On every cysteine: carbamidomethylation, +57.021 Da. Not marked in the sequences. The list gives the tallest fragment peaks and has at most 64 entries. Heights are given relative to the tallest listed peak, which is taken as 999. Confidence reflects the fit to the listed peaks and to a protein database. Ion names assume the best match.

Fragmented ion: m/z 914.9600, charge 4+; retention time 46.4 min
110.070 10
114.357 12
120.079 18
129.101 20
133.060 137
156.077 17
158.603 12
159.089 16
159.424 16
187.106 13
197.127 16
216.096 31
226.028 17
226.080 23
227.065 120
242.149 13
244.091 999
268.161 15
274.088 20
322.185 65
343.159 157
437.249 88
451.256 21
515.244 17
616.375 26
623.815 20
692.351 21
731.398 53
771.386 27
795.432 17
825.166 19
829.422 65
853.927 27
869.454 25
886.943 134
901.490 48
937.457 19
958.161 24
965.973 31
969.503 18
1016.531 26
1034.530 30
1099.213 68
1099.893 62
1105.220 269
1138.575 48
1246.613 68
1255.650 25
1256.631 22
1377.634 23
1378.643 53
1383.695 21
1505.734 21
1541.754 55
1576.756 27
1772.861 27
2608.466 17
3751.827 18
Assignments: 616.375 (y5), 731.398 (y6 +D), 451.256 (y8++ +AV), 1016.531 (y9 +D), 1246.613 (y11 +TE), 623.815 (y11++), 1505.734 (y13 +QM), 1576.756 (y14 +A), 1772.861 (y16 +PV), 886.943 (y16++), 937.457 (y17++ +T), 965.973 (y18++ +G), 1034.530 (y28+++), 1105.220 (y30+++ +PD), 853.927 (y31++++ +V), 244.091 (b2 +DQ), 343.159 (b3 +V), 129.101 (y1-H2O), 226.080 (b2-H2O), 227.065 (b2-NH3), 216.096 (a2), 197.127 (internal VP), 242.149 (internal LQ)
Sequences that fit: {"DQVPDTESETRILLQGTPVAQMTEDAVDAERLK as its M+1 isotope": "85%", "none of these": "15%"}
PTMs: none
Chemical formula: C153H255N43O58S
Source protein: Complement C3 (C3, P01024)
Position in protein: 969-1001
Taxon: Homo sapiens
Precursor neutral mass: 3655.811 Da (M+1 peak)
Order taken from the database: D1-Q2, P4-D5, T6-Q15, P18-V19, Q21-M22, T23-E24, A26-V27, A29-K33

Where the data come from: Derived from Homo sapiens. Sample conditions: material: urine; clinical group: healthy; extract: endogenous peptide fraction (ultrafiltrate); fraction: fraction 7-9; method: LC-MS/MS, Q Exactive. Precursor fragmentation: HCD.